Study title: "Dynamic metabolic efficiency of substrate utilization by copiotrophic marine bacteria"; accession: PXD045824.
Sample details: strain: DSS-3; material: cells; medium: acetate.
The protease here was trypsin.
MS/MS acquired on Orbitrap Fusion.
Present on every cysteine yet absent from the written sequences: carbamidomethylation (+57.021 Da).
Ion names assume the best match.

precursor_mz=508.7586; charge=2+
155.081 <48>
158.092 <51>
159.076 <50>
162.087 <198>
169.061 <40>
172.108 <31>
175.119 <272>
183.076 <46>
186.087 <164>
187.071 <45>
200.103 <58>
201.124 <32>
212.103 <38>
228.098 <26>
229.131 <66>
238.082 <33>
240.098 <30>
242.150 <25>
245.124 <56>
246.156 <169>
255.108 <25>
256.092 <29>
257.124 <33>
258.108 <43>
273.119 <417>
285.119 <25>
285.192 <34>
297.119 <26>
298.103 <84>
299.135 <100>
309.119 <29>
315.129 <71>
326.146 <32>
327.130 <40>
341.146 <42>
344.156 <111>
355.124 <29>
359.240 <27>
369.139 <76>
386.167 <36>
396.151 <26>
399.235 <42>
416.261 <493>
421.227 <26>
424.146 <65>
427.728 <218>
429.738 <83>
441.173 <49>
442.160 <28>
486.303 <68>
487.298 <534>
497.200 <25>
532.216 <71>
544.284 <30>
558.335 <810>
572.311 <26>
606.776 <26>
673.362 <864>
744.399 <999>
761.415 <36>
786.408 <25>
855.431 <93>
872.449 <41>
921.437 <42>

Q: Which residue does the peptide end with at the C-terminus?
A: It is arginine (R).

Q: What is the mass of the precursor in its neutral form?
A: The expression (m/z − 1.00728) × 2 evaluates to 1015.503 Da.

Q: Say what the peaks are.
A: 175.119: y(1) +R, 246.156: y(2) +A, 359.240: y(3) +I, 416.261: y(4) +G, 487.298: y(5) +A, 558.335: y(6) +A, 673.362: y(7) +D, 744.399: y(8) +A, 273.119: b(3) +SGQ, 344.156: b(4) +A, 158.092: y(1)-NH3, 229.131: y(2)-NH3, 399.235: y(4)-NH3, 855.431: y(9)-NH3, 427.728: y(9)-H2O^2, 255.108: b(3)-H2O, 256.092: b(3)-NH3, 326.146: b(4)-H2O, 327.130: b(4)-NH3, 441.173: b(5)-H2O, 442.160: b(5)-NH3, 245.124: a(3), 159.076: internal-AD-CO, 172.108: internal-QA-CO, 186.087: internal-GQ, 187.071: internal-AD, 200.103: internal-QA, 242.150: internal-AGI, 257.124: internal-GQA, 258.108: internal-ADA, 315.129: internal-QAD, 386.167: internal-QADA

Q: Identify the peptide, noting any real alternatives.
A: SGQADAAGIAR
Certainty: high

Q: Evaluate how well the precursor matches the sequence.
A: The mass error is -2.0 ppm, as the calculated m/z is 508.7596.

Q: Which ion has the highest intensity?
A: m/z 744.399 = y(8); the last 8 residues (ADAAGIAR), charge 1+.

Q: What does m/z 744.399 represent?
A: m/z 744.399 is assigned as y(8), that is, the last 8 residues (ADAAGIAR), charge 1+.